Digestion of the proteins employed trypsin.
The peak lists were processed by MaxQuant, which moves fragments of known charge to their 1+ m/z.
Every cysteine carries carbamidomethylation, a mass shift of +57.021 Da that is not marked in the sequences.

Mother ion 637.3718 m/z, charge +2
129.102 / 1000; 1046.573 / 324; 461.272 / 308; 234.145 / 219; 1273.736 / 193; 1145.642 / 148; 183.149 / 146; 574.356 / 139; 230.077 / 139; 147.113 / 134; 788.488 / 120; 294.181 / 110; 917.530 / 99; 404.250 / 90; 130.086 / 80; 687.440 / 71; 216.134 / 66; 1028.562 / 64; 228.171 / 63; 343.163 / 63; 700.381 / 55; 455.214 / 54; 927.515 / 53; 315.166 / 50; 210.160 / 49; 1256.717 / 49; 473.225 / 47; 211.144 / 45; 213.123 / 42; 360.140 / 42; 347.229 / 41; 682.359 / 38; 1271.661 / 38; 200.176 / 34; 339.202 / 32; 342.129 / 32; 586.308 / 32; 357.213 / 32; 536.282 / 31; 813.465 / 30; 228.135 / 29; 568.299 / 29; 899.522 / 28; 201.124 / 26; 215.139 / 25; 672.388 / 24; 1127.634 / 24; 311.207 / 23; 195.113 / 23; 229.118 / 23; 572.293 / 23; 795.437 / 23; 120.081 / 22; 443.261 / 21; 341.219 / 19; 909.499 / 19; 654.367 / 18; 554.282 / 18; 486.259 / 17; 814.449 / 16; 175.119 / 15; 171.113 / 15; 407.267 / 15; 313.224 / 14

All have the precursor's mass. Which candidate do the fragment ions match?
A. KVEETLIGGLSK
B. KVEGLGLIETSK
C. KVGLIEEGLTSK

A, peptide KVEETLIGGLSK. Matching the b and y ions to the spectrum gives 18 for A, 8 for B and 6 for C.

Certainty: 0.99
Marked peaks: 129.102 (y1-H2O); 1046.573 (y10); 461.272 (y5); 234.145 (y2); 1273.736 (prec); 1145.642 (y11); 574.356 (y6); 147.113 (y1); 788.488 (y8); 917.530 (y9); 404.250 (y4); 130.086 (y1-NH3); 687.440 (y7); 216.134 (y2-H2O); 1028.562 (y10-H2O); 228.171 (b2); 700.381 (b6); 927.515 (b9); 315.166 (internal GGLS); 210.160 (b2-H2O); 473.225 (internal EETL); 211.144 (b2-NH3); 360.140 (internal EET); 347.229 (y3); 200.176 (a2); 339.202 (b3-H2O); 342.129 (internal EET-H2O); 357.213 (b3); 813.465 (b7); 228.135 (internal IGG); 899.522 (y9-H2O); 201.124 (internal LS); 215.139 (internal TL); 672.388 (a6); 1127.634 (b11); 229.118 (internal VE); 443.261 (y5-H2O); 341.219 (internal LIGG); 909.499 (b9-H2O); 486.259 (b4); 171.113 (internal IG)